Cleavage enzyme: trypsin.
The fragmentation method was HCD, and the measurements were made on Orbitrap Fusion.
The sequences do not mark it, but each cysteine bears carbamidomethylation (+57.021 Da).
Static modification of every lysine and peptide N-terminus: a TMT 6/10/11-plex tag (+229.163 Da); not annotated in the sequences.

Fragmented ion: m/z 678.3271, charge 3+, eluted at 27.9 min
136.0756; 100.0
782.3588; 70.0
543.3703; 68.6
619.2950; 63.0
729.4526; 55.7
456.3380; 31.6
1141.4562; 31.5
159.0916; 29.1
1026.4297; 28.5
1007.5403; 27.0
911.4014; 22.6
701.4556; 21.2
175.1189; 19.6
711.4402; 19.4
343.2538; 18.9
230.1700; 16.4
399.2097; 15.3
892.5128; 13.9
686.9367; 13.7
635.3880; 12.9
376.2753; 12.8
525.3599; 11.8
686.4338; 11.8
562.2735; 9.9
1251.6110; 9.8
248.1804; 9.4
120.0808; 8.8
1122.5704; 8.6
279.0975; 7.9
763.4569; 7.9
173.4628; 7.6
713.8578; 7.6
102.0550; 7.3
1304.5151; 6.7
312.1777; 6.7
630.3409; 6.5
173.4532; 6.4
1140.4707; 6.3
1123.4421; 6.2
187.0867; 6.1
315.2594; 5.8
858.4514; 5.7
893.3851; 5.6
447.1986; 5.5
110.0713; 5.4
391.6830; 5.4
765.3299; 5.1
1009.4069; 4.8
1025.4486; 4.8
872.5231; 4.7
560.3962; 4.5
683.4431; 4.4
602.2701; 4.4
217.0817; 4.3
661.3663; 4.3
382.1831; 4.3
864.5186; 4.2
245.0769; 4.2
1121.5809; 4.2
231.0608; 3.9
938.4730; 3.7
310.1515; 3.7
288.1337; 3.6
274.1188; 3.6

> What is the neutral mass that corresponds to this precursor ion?
M = (m/z − 1.00728) × 3 = 2031.959 Da.

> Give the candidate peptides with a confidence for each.
LISWYDN[Deamidated]EYGYSHR
Probability: 0.99

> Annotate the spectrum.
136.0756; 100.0 [imm(Y)]
782.3588; 70.0 [y_6]
543.3703; 68.6 [b_3]
619.2950; 63.0 [y_5]
729.4526; 55.7 [b_4]
456.3380; 31.6 [b_2]
1141.4562; 31.5 [y_9]
159.0916; 29.1 [imm(W)]
1026.4297; 28.5 [y_8]
1007.5403; 27.0 [b_6]
911.4014; 22.6 [y_7]
701.4556; 21.2 [a_4]
175.1189; 19.6 [y_1]
711.4402; 19.4 [b_4-H2O]
343.2538; 18.9 [b_1]
230.1700; 16.4 [cleaved tag]
399.2097; 15.3 [y_3]
892.5128; 13.9 [b_5]
686.9367; 13.7 [?]
635.3880; 12.9 [?]
376.2753; 12.8 [?]
525.3599; 11.8 [b_3-H2O]
686.4338; 11.8 [?]
562.2735; 9.9 [y_4]
1251.6110; 9.8 [b_8]
248.1804; 9.4 [?]
120.0808; 8.8 [?]
1122.5704; 8.6 [b_7]
279.0975; 7.9 [internal-YD]
763.4569; 7.9 [?]
173.4628; 7.6 [?]
713.8578; 7.6 [?]
102.0550; 7.3 [imm(E)]
1304.5151; 6.7 [y_10]
312.1777; 6.7 [y_2]
630.3409; 6.5 [?]
173.4532; 6.4 [?]
1140.4707; 6.3 [?]
1123.4421; 6.2 [y_9-H2O]
187.0867; 6.1 [?]
315.2594; 5.8 [a_1]
858.4514; 5.7 [?]
893.3851; 5.6 [y_7-H2O]
447.1986; 5.5 [y_7-H2O++]
110.0713; 5.4 [imm(H)]
391.6830; 5.4 [y_6++]
765.3299; 5.1 [y_6-NH3]
1009.4069; 4.8 [y_8-NH3]
1025.4486; 4.8 [?]
872.5231; 4.7 [?]
560.3962; 4.5 [?]
683.4431; 4.4 [?]
602.2701; 4.4 [y_5-NH3]
217.0817; 4.3 [internal-N[Deamidated]E-CO]
661.3663; 4.3 [?]
382.1831; 4.3 [y_3-NH3]
864.5186; 4.2 [a_5]
245.0769; 4.2 [internal-N[Deamidated]E]
1121.5809; 4.2 [?]
231.0608; 3.9 [internal-DN[Deamidated]]
938.4730; 3.7 [?]
310.1515; 3.7 [y_5++]
288.1337; 3.6 [?]
274.1188; 3.6 [internal-SW]

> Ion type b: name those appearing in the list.
b1, b2, b3, b4, b5, b6, b7 and b8.

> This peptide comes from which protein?
Glyceraldehyde-3-phosphate dehydrogenase, testis-specific (GAPDHS, O14556), residues 382 to 395.